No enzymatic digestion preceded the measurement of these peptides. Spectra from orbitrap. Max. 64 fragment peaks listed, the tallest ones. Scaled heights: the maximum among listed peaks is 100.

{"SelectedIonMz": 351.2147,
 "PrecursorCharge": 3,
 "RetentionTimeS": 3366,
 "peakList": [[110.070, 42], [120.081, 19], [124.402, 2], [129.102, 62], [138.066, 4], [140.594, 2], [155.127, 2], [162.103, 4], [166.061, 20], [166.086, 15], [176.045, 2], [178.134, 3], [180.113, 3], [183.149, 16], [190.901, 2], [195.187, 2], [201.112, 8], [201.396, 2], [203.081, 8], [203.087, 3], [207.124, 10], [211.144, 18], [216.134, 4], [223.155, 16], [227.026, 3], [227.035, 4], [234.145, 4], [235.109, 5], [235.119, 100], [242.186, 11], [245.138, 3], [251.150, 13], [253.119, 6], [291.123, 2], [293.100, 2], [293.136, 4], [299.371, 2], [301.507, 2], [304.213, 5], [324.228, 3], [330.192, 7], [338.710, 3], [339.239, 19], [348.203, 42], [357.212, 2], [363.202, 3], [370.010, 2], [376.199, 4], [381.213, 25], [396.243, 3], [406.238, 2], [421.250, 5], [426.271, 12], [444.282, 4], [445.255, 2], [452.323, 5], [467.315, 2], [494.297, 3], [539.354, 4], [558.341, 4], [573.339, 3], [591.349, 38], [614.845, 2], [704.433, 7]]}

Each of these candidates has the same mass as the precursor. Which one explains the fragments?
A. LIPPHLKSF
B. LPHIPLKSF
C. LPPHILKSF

Candidate B. For the b and y ions, the match counts are 6 for A, 10 for B and 8 for C.

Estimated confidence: 0.99
What each peak is: {"110.070": "imm H", "120.081": "imm F", "166.086": "y1", "183.149": "a2", "207.124": "int(PH-CO)", "211.144": "b2", "216.134": "int(KS)", "223.155": "int(HI-CO)", "235.109": "y2-H2O", "235.119": "int(PH)", "242.186": "int(LK)", "251.150": "int(HI)", "253.119": "y2", "324.228": "int(IPL)", "330.192": "b3-H2O", "339.239": "int(PLK)", "348.203": "b3", "363.202": "y3-H2O", "381.213": "y3", "421.250": "y7²⁺", "426.271": "int(PLKS)", "445.255": "int(PHIP)", "452.323": "int(IPLK)", "494.297": "y4", "558.341": "b5", "573.339": "y5-H2O", "591.349": "y5", "704.433": "y6"}